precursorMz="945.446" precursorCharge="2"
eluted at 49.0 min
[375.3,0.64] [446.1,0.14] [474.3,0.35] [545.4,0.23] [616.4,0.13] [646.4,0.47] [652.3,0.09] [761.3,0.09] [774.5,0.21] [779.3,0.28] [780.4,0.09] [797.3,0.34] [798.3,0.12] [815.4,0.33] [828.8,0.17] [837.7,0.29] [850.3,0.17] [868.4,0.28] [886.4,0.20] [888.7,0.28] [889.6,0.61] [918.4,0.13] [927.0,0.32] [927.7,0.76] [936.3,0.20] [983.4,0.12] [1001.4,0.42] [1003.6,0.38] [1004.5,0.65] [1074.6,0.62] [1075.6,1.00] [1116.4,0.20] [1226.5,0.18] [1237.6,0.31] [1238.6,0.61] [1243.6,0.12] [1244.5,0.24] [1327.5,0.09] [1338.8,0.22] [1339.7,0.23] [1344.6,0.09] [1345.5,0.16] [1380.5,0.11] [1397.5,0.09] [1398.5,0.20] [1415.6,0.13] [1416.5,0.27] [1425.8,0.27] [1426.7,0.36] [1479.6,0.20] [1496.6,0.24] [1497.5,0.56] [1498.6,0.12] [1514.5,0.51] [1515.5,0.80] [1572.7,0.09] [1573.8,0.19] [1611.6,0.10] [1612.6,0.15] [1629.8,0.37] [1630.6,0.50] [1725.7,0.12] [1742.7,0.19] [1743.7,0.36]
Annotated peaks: y3 +DIK = 375.3 | y4 +V = 474.3 | y5 +A = 545.4 | y6 +T = 646.4 | y7 +Q = 774.5 | y8 +N[Deamidated] = 889.6 | y9 +D = 1004.5 | y10 +A = 1075.6 | y11 +Y = 1238.6 | y12 +T = 1339.7 | y13 +S = 1426.7 | y14 +F = 1573.8 | b6 = 652.3 | b7 +Y = 815.4 | b8 +A = 886.4 | b9 +D = 1001.4 | b10 +N[Deamidated] = 1116.4 | b11 +Q = 1244.5 | b12 +T = 1345.5 | b13 +A = 1416.5 | b15 +VD = 1630.6 | b16 +I = 1743.7 | b4-18 = 446.1 | b7-18 = 797.3 | b8-18 = 868.4 | b9-18 = 983.4 | b11-18 = 1226.5 | b12-18 = 1327.5 | b13-18 = 1398.5 | b15-18 = 1612.6 | prec-18(2+) = 936.3
Proposed sequence: SQTFSTYADN[Deamidated]QTAVDIK (probable)
Formula: C81H124N20O32 | Theoretical neutral mass: 1888.8691 Da | Share of listed intensity explained: 54% | Bond coverage: 14 of 16 | Precursor neutral mass: 1888.877 Da | Residues the ladder does not order: S1-T3

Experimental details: Recorded for this sample: organism: Lentimonas sp; material: cells; extract: soluble proteins, in-gel tryptic digest. The peptides come from proteins digested with trypsin. Spectra were recorded on LTQ Orbitrap using CID fragmentation. The fragment scans are low resolution (about ±0.5 m/z).